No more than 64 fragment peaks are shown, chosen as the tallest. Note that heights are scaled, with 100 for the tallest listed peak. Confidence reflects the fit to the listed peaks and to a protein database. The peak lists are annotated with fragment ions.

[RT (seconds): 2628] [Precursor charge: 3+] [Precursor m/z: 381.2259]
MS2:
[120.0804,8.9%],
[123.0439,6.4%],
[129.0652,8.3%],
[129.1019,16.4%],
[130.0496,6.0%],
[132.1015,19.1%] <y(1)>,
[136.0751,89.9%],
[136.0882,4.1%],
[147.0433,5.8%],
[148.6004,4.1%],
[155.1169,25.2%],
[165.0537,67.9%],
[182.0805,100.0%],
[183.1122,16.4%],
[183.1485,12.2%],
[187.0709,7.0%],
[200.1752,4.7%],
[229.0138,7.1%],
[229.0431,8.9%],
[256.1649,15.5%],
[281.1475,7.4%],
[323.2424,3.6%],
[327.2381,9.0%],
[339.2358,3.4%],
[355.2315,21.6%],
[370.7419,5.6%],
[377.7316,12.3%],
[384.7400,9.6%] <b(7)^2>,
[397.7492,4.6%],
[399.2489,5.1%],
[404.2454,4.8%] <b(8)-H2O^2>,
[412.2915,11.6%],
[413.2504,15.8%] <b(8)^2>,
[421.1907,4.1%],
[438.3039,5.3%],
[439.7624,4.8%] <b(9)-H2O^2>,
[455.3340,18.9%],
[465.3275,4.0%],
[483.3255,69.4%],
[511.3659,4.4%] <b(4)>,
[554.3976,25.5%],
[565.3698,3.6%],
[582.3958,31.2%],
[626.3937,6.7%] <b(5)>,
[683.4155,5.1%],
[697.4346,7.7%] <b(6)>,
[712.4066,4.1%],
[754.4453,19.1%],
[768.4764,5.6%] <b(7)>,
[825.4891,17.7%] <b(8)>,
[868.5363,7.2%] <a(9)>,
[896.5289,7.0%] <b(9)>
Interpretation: KRILDAAGANL
Confidence in the match: high, 90%
Mods: none | Calculated mass: 1140.6615 Da | Precursor mass error: -4.9 ppm | Bonds covered: 7 of 10 | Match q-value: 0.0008 | Source protein: Glyoxylate reductase/hydroxypyruvate reductase (GRHPR, Q9UBQ7) | Order taken from the database: K1-L4

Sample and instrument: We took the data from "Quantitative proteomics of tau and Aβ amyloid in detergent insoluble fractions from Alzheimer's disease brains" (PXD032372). This one is from Homo sapiens. Sample details: material: frontal cortex; clinical group: Alzheimer's disease. The digesting enzyme was Lys-N. Setup: Orbitrap Eclipse, HCD.